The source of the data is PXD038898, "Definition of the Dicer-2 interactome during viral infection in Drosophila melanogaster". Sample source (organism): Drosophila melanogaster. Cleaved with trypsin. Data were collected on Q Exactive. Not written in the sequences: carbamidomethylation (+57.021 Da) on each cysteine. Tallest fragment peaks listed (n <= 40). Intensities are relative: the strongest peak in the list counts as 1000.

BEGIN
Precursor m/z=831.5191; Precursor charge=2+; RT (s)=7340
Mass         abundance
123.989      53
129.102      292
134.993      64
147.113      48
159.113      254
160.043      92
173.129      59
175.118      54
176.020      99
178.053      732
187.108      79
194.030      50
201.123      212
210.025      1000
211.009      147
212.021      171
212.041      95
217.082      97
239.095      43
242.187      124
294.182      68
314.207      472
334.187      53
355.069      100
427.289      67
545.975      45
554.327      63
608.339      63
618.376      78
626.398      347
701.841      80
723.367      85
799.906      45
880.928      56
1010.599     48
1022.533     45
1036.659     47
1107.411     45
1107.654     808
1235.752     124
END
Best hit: SLIIKPGVIDPAVIAR
Probability correct: 90%
Could also be: none
Theoretical neutral mass: 1661.0240 Da | Precursor mass error: -0.2 ppm | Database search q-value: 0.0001
Ions assigned: 175.118 is y1 | 626.398 is y6 | 1010.599 is y10 | 1107.654 is y11 | 554.327 is y11++ | 1235.752 is y12 | 618.376 is y12++ | 201.123 is b2 | 314.207 is b3 | 427.289 is b4 | 173.129 is a2